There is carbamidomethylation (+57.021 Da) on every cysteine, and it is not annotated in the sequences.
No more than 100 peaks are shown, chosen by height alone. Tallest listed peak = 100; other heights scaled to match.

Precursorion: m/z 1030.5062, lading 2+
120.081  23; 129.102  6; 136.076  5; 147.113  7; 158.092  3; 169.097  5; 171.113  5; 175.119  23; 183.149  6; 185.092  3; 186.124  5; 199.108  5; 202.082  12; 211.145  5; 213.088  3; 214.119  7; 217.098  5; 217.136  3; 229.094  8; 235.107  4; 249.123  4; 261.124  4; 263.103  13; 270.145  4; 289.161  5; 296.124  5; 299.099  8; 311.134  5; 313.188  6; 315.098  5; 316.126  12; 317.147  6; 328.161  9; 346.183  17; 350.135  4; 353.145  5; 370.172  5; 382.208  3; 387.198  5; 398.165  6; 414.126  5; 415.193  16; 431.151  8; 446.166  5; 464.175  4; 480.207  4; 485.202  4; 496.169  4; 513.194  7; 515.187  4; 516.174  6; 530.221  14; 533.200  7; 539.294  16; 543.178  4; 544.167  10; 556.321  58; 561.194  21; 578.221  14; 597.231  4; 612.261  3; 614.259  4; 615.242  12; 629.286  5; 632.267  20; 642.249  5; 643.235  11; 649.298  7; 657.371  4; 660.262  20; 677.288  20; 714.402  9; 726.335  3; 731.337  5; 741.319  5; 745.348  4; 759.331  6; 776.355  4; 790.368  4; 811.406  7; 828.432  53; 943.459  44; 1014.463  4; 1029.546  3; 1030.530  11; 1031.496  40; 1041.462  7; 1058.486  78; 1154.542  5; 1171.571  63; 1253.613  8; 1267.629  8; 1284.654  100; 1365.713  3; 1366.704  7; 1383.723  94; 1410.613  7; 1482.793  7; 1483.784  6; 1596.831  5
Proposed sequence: FDSNNVVLIDDNGTPLGNR
Confidence: firm
Theoretical neutral mass: 2058.9970 Da
Cleavages seen: 15 of 18
Observed mass: 2058.998 Da
Order not fixed by the main ion series: F1-D2, N12-G13, P15-L16
Annotated peaks: 1284.654 -> y12, 1383.723 -> y13, 1058.486 -> y10, 1171.571 -> y11, 556.321 -> y5, 828.432 -> y8, 943.459 -> y9, 175.119 -> y1, 120.081 -> immonium F, 561.194 -> b5-NH3, 660.262 -> b6-NH3, 677.288 -> b6, 346.183 -> y3, 415.193 -> int(SNNV), 539.294 -> y5-NH3, 578.221 -> b5, 263.103 -> b2, 202.082 -> int(SN), 316.126 -> int(SNN), 328.161 -> int(NNV), 229.094 -> int(NN), 431.151 -> int(DSNN), 1267.629 -> y12-NH3, 1041.462 -> y10-NH3, 1482.793 -> y14, 214.119 -> int(NV), 811.406 -> y8-NH3, 1366.704 -> y13-NH3, 649.298 -> a6, 759.331 -> b7-NH3, 183.149 -> int(PL-CO), 1483.784 -> y14 isotope, 313.188 -> int(NVV), 186.124 -> int(NV-CO), 289.161 -> y2, 199.108 -> int(TP), 446.166 -> b4-H2O, 1154.542 -> y11-NH3, 1596.831 -> y15, 211.145 -> int(PL), 370.172 -> int(NGTP), 171.113 -> int(LG), 235.107 -> a2, 350.135 -> b3, 657.371 -> y6, 464.175 -> b4, 776.355 -> b7, 1365.713 -> y13-H2O, 382.208 -> int(PLGN), 158.092 -> y1-NH3

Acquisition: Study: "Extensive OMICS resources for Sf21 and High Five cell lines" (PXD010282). Species in the dataset: Spodoptera frugiperda and Trichoplusia ni. Experimental condition: strain: Sf21; material: cells; extract: tryptic peptides, high pH reversed-phase prefractionated; method: MaxQuant Andromeda peak list, HCD FTMS. Enzyme used for proteolysis: trypsin. Where isotope peaks gave a fragment's charge, it was converted to its singly charged m/z.